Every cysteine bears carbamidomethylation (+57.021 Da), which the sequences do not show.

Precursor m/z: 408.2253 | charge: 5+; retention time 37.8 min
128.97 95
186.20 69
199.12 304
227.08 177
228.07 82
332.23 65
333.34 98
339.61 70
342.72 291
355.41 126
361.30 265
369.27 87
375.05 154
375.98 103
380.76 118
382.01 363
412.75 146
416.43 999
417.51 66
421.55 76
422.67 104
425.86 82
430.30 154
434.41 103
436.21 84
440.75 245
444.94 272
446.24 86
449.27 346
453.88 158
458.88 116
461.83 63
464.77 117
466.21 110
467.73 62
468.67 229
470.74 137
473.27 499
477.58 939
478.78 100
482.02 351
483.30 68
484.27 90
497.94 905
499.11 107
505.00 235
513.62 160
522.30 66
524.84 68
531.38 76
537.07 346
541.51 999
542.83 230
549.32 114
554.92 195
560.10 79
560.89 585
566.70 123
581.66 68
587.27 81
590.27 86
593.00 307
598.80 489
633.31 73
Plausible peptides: {"IINAAKGSSNSYAIKKKDE": "99%"}
Precursor error: -0.0 ppm | Intensity explained: 29% | Bond coverage: 6 of 18
Fragment assignments: 416.43: y7^2, 497.94: y8^2, 541.51: y9^2, 598.80: y10^2, 227.08: b2, 483.30: b5, 522.30: b11^2, 199.12: a2

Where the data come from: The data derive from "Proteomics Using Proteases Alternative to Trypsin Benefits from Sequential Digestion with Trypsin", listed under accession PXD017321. Sampled organism(s): Schizosaccharomyces pombe OY26. Sample conditions: strain: oy26; material: whole cell lysate; extract: in-gel digest with GluC. Enzyme used for proteolysis: Glu-C. Instrument and fragmentation method: LTQ Orbitrap Elite, CID. MS2 resolution: low (0.5 m/z tolerance).